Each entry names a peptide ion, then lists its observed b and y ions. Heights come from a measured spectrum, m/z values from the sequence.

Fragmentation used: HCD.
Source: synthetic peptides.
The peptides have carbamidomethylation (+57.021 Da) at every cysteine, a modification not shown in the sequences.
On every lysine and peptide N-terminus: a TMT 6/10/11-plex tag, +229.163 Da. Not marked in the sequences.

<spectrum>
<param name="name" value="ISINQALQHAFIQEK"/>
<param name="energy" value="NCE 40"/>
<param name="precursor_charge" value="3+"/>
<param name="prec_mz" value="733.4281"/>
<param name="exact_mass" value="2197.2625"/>
<MZ>343.254 376.276 430.286 505.318 543.370 551.316 617.859 633.377 653.377 657.413 726.912 746.461 783.454 785.472 856.509 893.529 928.515 964.567 969.593 1097.652 1101.625 1229.684</MZ>
<intensity>44 70 49 46 51 5 23 64 16 61 4 44 2 75 100 54 4 40 51 52 13 3</intensity>
<annotation>"b1" "y1" "b2" "y2" "b3" "y7(2+)" "b9(2+)" "y3" "b10(2+)" "b4" "b11(2+)" "y4" "b12(2+)" "b5" "b6" "y5" "y14(2+)" "y6" "b7" "b8" "y7" "y8"</annotation>
</spectrum>

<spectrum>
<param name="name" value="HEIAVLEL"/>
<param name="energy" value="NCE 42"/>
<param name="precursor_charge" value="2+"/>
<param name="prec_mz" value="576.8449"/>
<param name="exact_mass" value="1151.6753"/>
<MZ>132.102 261.145 340.700 367.229 390.234 496.272 609.356 680.393 779.461 892.545</MZ>
<intensity>11 2 43 20 2 55 41 100 32 3</intensity>
<annotation>"y1" "y2" "b4(2+)" "b1" "b5(2+)" "b2" "b3" "b4" "b5" "b6"</annotation>
</spectrum>

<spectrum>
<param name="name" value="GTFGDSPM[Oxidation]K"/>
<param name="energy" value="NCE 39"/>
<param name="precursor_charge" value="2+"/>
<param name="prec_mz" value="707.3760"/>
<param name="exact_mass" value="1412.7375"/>
<MZ>287.192 376.276 388.239 535.308 592.329 620.364 707.356 794.388</MZ>
<intensity>11 22 17 8 6 6 100 14</intensity>
<annotation>"b1" "y1" "b2" "b3" "b4" "y3" "b5" "b6"</annotation>
</spectrum>

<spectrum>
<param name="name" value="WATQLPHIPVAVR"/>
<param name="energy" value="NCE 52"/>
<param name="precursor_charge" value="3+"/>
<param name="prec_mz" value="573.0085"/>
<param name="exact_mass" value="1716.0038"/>
<MZ>175.119 271.176 274.187 345.224 416.250 444.293 487.287 501.316 541.346 588.334 654.430 716.393 791.489 829.477 888.541</MZ>
<intensity>69 2 8 10 81 8 98 1 80 81 12 100 5 20 6</intensity>
<annotation>"y1" "y5(2+)" "y2" "y3" "b1" "y4" "b2" "y9(2+)" "y5" "b3" "y6" "b4" "y7" "b5" "y8"</annotation>
</spectrum>